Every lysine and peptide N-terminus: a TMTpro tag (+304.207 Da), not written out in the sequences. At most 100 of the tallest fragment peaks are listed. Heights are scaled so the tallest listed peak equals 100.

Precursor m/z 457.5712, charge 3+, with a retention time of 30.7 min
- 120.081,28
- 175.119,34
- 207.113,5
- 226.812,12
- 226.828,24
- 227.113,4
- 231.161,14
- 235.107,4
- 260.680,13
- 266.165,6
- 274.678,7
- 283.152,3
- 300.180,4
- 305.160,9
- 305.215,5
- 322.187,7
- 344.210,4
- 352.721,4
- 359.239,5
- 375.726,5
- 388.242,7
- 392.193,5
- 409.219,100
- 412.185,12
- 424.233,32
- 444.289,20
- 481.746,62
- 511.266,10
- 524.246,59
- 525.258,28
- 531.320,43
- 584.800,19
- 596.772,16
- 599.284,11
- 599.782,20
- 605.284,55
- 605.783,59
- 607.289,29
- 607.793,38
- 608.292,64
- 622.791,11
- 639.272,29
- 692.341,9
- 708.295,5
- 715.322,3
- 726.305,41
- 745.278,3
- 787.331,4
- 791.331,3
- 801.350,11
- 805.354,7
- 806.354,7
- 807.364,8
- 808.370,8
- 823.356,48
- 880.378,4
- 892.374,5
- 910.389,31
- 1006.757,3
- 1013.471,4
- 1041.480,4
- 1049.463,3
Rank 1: RSPSDDSFR
How sure: 0.99
Alternatives: nothing close
Modified residues: only the fixed ones; Precursor error: +0.5 ppm; Share of listed intensity explained: 56%; Bonds covered: 8 of 8; Neutral mass: 1369.692 Da
Explained peaks: 175.119 (y1); 322.187 (y2); 409.219 (y3); 524.246 (y4); 639.272 (y5); 726.305 (y6); 823.356 (y7); 412.185 (y7²⁺); 910.389 (y8); 231.161 (b1²⁺); 274.678 (b2²⁺); 424.233 (b5²⁺); 481.746 (b6²⁺); 525.258 (b7²⁺); 305.160 (y2-NH3); 392.193 (y3-NH3); 708.295 (y6-H2O); 805.354 (y7-H2O); 892.374 (y8-H2O); 531.320 (b2-NH3); 266.165 (b2-NH3²⁺); 207.113 (int SF-CO); 235.107 (int SF); 120.081 (immonium F); 305.215 (cleaved tag); 806.354 (y7-H2O M+1)

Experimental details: enzyme=trypsin. MS/MS acquired on Orbitrap Fusion Lumos.